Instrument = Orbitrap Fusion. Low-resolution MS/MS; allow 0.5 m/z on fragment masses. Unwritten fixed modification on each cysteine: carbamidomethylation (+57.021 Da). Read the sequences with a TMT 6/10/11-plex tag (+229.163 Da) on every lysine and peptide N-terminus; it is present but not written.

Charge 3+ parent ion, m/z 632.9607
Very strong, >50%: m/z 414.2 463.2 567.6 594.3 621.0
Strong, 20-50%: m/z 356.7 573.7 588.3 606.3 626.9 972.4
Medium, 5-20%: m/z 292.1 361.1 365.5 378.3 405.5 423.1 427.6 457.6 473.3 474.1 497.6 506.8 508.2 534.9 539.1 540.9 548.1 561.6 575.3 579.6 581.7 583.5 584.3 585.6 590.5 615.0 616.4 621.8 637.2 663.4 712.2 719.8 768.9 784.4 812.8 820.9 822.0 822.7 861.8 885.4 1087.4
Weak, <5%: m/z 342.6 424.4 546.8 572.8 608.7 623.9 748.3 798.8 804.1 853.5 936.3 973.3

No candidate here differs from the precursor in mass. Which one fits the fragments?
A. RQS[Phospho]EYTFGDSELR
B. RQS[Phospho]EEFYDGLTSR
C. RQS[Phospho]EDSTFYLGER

C, i.e. RQS[Phospho]EDSTFYLGER. The counts of b and y ions that match are 6 for A, 4 for B and 14 for C.

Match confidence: 0.99
What each peak is: 292.1 b3-H3PO4++, 356.7 b4-H3PO4++, 361.1 y3, 414.2 b5-H3PO4++, 457.6 b6-H3PO4++, 463.2 b5++, 474.1 y4, 506.8 b6++, 508.2 b7-H3PO4++, 581.7 b8-H3PO4++, 608.7 y10++, 626.9 precursor-H2O+++, 637.2 y5, 663.4 b9-H3PO4++, 712.2 b9++ or b4-H3PO4, 719.8 b10-H3PO4++, 748.3 b11-H3PO4++, 768.9 b10++, 784.4 y6, 812.8 b12-H3PO4++, 861.8 b12++, 885.4 y7, 972.4 y8, 973.3 y8 isotope, 1087.4 y9